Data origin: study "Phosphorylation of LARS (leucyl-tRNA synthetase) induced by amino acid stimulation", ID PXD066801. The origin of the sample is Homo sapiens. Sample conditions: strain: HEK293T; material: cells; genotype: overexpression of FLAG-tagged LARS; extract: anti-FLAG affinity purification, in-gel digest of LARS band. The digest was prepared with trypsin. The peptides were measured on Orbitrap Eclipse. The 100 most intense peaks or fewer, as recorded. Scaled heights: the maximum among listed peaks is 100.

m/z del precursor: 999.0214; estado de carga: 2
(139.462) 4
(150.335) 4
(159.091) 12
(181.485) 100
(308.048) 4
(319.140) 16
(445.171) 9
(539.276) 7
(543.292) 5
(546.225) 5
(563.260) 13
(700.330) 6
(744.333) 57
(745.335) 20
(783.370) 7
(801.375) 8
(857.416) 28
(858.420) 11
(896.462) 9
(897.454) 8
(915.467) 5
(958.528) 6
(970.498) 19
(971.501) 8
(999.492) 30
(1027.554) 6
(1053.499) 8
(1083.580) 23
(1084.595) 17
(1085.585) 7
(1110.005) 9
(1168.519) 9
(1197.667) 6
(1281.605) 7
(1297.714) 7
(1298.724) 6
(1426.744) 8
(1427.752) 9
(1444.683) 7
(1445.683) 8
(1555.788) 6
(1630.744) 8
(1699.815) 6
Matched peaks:
y2: 319.140
y6: 744.333
y7: 857.416
y8: 970.498
y9: 1083.580
y11: 1297.714
y12: 1426.744
y13: 1555.788
b6: 700.330
b7: 801.375
b9: 1027.554
b7-H2O: 783.370
b8-H2O: 896.462
internal WEE: 445.171
internal PDNVH: 563.260
immonium W: 159.091
y6 isotope: 745.335
y7 isotope: 858.420
y8 isotope: 971.501
y11 isotope: 1298.724
y12 isotope: 1427.752
Candidates:
#1 GVVWEETIILLPDNVHY (firm)
Chemical formula: C94H141N21O27; Precursor error: -1.2 ppm; Share of listed intensity explained: 51%; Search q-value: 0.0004; From protein: Exosome RNA helicase MTR4 (MTREX, P42285); Position in protein: 263-279; Protein's organism: Homo sapiens; Neutral mass: 1996.028 Da; Cleavage: one end was not made by the enzyme